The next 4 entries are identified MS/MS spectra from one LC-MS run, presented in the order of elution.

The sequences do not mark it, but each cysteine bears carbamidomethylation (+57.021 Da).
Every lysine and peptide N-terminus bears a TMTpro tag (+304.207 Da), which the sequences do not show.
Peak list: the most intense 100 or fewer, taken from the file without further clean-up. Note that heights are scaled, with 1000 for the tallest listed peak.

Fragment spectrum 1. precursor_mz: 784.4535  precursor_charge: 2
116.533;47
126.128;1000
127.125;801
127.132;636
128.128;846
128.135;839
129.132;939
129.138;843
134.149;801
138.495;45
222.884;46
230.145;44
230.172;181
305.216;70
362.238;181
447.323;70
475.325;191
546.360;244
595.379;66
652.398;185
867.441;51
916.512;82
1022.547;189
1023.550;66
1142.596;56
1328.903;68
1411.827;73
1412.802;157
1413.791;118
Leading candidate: GLAPSADGGSK
Certainty: 0.99
Modifications: only the fixed ones; Chemical formula: C55[13C]14H116N14[15N]4O22; Bond coverage: 5 of 10; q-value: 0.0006; Protein match: Metallo-beta-lactamase domain-containing protein 1 (Mblac1, Q8BWY4); Residues: 63-73; Protein's organism: Mus musculus
Annotated peaks: tag reporter = 126.13 | tag reporter = 127.13 | tag reporter = 127.13 | tag reporter = 128.13 | tag reporter = 128.14 | tag reporter = 129.13 | tag reporter = 129.14 | tag reporter = 134.15 | tag ion = 305.22 | b1 = 362.24 | a2 = 447.32 | b2 = 475.33 | b3 = 546.36 | y3 = 595.38 | y4 = 652.40 | b7 = 916.51 | y8 = 1022.55 | y8 iso1 = 1023.55

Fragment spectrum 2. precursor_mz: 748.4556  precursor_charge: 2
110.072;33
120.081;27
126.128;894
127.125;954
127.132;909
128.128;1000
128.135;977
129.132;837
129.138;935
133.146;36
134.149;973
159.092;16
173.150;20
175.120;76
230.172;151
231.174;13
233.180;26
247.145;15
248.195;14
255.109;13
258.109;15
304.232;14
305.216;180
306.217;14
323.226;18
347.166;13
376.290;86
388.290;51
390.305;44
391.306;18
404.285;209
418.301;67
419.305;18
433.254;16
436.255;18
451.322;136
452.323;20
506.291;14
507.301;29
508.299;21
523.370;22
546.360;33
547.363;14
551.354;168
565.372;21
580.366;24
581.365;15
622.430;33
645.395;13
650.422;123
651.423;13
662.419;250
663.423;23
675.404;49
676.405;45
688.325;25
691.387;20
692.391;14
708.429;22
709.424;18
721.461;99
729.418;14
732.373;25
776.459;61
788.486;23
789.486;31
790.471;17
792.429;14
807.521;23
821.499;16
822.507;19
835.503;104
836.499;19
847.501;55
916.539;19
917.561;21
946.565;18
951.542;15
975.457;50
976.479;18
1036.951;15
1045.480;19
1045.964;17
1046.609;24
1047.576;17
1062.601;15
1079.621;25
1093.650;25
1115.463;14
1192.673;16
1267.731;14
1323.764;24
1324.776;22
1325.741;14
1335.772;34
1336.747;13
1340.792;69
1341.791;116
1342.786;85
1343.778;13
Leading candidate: IQELQEK
Certainty: 0.90
Modifications: only the fixed ones; Chemical formula: C54[13C]14H116N12[15N]4O20; Bond coverage: 6 of 6
Annotated peaks: tag reporter = 126.13 | tag reporter = 127.13 | tag reporter = 127.13 | tag reporter = 128.13 | tag reporter = 128.14 | tag reporter = 129.13 | tag reporter = 129.14 | tag reporter = 133.15 | tag reporter = 134.15 | tag ion = 305.22 | tag ion iso1 = 306.22 | a1 = 390.31 | a1 iso1 = 391.31 | b1 = 418.30 | b1 iso1 = 419.31 | y1 = 451.32 | y1 iso1 = 452.32 | b2 = 546.36 | b2 iso1 = 547.36 | y2 = 580.37 | y2 iso1 = 581.37 | b3 = 675.40 | y3 = 708.43 | b4 = 788.49 | b5 = 916.54

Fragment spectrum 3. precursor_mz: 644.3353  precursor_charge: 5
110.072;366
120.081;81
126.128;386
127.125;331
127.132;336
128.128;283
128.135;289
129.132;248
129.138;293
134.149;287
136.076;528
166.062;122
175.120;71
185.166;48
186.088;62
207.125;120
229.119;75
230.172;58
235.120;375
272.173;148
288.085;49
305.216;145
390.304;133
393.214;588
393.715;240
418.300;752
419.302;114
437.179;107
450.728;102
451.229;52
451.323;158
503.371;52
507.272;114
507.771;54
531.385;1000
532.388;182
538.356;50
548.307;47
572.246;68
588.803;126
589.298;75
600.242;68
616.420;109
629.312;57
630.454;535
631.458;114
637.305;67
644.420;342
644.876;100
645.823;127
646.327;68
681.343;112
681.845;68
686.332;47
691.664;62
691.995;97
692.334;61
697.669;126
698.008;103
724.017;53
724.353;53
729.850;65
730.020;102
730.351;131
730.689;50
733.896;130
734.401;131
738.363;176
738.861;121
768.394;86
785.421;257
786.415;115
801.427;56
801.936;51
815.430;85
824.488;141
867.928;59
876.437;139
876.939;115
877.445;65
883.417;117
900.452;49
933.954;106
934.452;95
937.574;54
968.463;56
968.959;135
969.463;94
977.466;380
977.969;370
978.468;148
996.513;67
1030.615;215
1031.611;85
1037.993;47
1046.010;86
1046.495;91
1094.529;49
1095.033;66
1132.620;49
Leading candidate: LLVLDGDPHSDYINANYIDGYHRPR
Certainty: 0.99
Modifications: only the fixed ones; Chemical formula: C138[13C]7H218N38[15N]2O43; Bond coverage: 17 of 24; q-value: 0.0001; Protein match: Receptor-type tyrosine-protein phosphatase T (Ptprt, Q99M80); Residues: 944-968; Protein's organism: Mus musculus
Annotated peaks: imm(H) = 110.07 | tag reporter = 126.13 | tag reporter = 127.13 | tag reporter = 127.13 | tag reporter = 128.13 | tag reporter = 128.14 | tag reporter = 129.13 | tag reporter = 129.14 | tag reporter = 134.15 | imm(Y) = 136.08 | y1 = 175.12 | internal-NA = 186.09 | internal-PH-CO = 207.13 | internal-LD = 229.12 | internal-PH = 235.12 | y2 = 272.17 | internal-DGD = 288.09 | tag ion = 305.22 | a1 = 390.30 | y6²⁺ = 393.21 | y6²⁺ iso1 = 393.72 | b1 = 418.30 | b1 iso1 = 419.30 | internal-DPHS = 437.18 | y7²⁺ = 450.73 | y7²⁺ iso1 = 451.23 | y8²⁺ = 507.27 | y8²⁺ iso1 = 507.77 | b2 = 531.39 | b2 iso1 = 532.39 | y4-NH3 = 548.31 | y9²⁺ = 588.80 | internal-PHSDY = 600.24 | b3 = 630.45 | b3 iso1 = 631.46 | y10-NH3²⁺ = 637.31 | y11²⁺ = 681.34 | y11²⁺ iso1 = 681.85 | y17³⁺ = 697.67 | y17³⁺ iso1 = 698.01 | y12-NH3²⁺ = 729.85 | y18³⁺ = 730.02 | y18³⁺ iso1 = 730.35 | y18³⁺ iso2 = 730.69 | b11²⁺ = 733.90 | b11²⁺ iso1 = 734.40 | y12²⁺ = 738.36 | y12²⁺ iso1 = 738.86 | y6-NH3 = 768.39 | y6 = 785.42 | b12²⁺ = 815.43 | y14-NH3²⁺ = 867.93 | y14²⁺ = 876.44 | y14²⁺ iso1 = 876.94 | y14²⁺ iso2 = 877.45 | y7-NH3 = 883.42 | y7 = 900.45 | y15²⁺ = 933.95 | y15²⁺ iso1 = 934.45 | y16-H2O²⁺ = 968.46 | y16-NH3²⁺ = 968.96 | y16-NH3²⁺ iso1 = 969.46 | y16²⁺ = 977.47 | y16²⁺ iso1 = 977.97 | y16²⁺ iso2 = 978.47 | y8-NH3 = 996.51 | b7 = 1030.62 | b7 iso1 = 1031.61 | y18²⁺ = 1094.53 | y18²⁺ iso1 = 1095.03

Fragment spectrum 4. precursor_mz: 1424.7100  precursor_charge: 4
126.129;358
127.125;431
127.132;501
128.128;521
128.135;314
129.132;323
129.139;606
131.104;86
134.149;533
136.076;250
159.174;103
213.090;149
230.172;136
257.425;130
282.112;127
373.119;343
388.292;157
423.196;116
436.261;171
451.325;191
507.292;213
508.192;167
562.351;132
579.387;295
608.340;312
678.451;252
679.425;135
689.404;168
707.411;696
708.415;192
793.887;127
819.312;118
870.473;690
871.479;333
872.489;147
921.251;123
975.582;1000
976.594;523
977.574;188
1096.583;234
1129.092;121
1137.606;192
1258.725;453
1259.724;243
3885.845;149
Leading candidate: MATVYPEPQNKEEFVSSQMYSTNYDQILPDCYPWPAEVQK
Certainty: 0.90
Modifications: only the fixed ones; Chemical formula: C238[13C]21H387N53[15N]6O78S3; Bond coverage: 11 of 39; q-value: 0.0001; Protein match: NADP-dependent malic enzyme (Me1, P06801); Residues: 526-565; Protein's organism: Mus musculus
Annotated peaks: tag reporter = 126.13 | tag reporter = 127.13 | tag reporter = 127.13 | tag reporter = 128.13 | tag reporter = 128.14 | tag reporter = 129.13 | tag reporter = 129.14 | tag reporter = 134.15 | imm(Y) = 136.08 | internal-PD = 213.09 | internal-PDC = 373.12 | b1 = 436.26 | y1 = 451.33 | b2 = 507.29 | y2-NH3 = 562.35 | y2 = 579.39 | b3 = 608.34 | y3 = 678.45 | b4-H2O = 689.40 | b4 = 707.41 | b4 iso1 = 708.42 | internal-PDCYPW = 819.31 | b5 = 870.47 | b5 iso1 = 871.48 | b5 iso2 = 872.49 | y6 = 975.58 | b7 = 1096.58 | y8 = 1258.73 | y8 iso1 = 1259.72 | b28-NH3 = 3885.85

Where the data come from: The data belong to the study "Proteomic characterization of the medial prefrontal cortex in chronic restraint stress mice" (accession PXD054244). The sample originates from Mus musculus. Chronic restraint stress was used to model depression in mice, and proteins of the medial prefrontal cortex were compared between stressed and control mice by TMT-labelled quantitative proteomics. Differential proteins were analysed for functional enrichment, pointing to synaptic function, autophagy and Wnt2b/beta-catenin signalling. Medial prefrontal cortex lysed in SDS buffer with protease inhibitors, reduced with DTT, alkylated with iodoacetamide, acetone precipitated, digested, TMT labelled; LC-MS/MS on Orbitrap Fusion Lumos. Conditions of this sample: material: medial prefrontal cortex. The digesting enzyme was trypsin. Data were collected on Orbitrap Fusion Lumos.